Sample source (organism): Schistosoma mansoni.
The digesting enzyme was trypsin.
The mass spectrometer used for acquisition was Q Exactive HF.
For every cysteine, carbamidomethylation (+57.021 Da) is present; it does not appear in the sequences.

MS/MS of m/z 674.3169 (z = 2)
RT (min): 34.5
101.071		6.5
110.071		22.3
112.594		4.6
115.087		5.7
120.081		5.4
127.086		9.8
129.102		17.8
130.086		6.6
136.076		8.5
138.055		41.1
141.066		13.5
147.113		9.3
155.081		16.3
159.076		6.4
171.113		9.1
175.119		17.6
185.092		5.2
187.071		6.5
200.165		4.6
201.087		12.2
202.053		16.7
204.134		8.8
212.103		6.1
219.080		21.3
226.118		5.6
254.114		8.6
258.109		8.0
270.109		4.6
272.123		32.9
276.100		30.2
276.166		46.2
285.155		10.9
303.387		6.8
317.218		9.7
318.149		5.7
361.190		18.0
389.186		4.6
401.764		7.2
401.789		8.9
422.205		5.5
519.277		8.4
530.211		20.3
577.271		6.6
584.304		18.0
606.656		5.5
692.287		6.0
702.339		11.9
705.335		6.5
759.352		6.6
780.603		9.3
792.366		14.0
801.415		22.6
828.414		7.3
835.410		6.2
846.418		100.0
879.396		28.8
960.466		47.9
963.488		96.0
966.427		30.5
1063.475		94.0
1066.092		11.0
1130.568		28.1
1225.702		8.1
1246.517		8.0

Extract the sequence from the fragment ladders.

The precursor, m/z 674.3169 with charge state 2+, has neutral mass 1346.619 Da.

y ions, from the C-terminus, starting at water plus a proton (19.018):
y1 175.119: +156.101 = R
y2 276.166: +101.047 = T
y4 577.271: +301.105 = a gap consistent with D + W
y5 705.335: +128.064 = Q
y6 792.366: +87.031 = S
y7 879.396: +87.030 = S
y8 966.427: +87.031 = S
y9 1063.475: +97.048 = P
Delta (MH+ - last y): 284.15 = a gap consistent with Q + R

b ions read from the N-terminal end; the starting point is a proton (1.007):
b2 171.113: +170.106 = a gap consistent with A + V, or G + L/I
b3 285.155: +114.042 = N

These steps get as far as [170.106]NPSSSQ[301.105]TR, leaving the gaps open.

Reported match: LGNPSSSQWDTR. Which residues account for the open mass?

LG weighs 170.106, for the gap of 170.106.
WD weighs 301.106, for the gap of 301.105.
Its calculated mass is 1346.621 Da, and the precursor gives 1346.619.

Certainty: firm, 99%
Marked peaks:
101.071	immonium Q
171.113	b2
175.119	y1
254.114	internal PSS-H2O
272.123	internal PSS
276.166	y2
285.155	b3
577.271	y4
705.335	y5
792.366	y6
879.396	y7
966.427	y8
1063.475	y9
Apparently also in the isolation window: AM[Oxidation]GLNPTESDIGK, 2+, precursor 674.82. Ions: y1 147.113, y2 204.134, b2 219.080, b3 276.100, y3 317.218, b4 389.186, y5 519.277, y8 846.418, y9 960.466, y11 1130.568